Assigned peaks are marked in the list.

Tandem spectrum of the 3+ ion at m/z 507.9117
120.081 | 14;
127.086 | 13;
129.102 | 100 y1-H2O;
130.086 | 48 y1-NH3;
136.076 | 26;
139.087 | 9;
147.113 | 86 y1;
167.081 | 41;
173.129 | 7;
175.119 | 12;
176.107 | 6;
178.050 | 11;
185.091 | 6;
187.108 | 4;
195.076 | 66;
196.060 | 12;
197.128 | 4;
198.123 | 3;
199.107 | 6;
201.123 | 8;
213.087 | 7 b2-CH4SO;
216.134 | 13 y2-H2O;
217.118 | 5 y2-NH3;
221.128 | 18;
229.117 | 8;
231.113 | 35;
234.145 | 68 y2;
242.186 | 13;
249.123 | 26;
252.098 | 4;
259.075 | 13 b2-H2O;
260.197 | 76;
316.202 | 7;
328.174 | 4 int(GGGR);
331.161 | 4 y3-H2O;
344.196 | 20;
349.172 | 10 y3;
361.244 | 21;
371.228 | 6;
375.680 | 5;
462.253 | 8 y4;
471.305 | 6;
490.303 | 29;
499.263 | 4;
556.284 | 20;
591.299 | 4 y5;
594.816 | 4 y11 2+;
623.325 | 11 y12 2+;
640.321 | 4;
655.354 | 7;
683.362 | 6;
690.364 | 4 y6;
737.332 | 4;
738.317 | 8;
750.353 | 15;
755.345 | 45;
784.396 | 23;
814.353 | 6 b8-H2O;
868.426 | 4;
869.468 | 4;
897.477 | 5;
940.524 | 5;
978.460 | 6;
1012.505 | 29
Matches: {"EM(+15.99)GGGRLDVELDSK": 0.99}
Mods: oxidation on M2; Chemical formula: C61H104N18O25S; Explained intensity: 36%; Cleavages seen: 8 of 13; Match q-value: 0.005; Protein's organism: Treponema denticola; Order taken from the database: E1-M2, G4-D8

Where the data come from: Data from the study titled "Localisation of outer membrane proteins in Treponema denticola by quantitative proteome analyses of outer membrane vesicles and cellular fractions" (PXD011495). Source organism: Treponema denticola ATCC 35405. Proteolysis was carried out with trypsin. What were the spectra measured on? Q Exactive.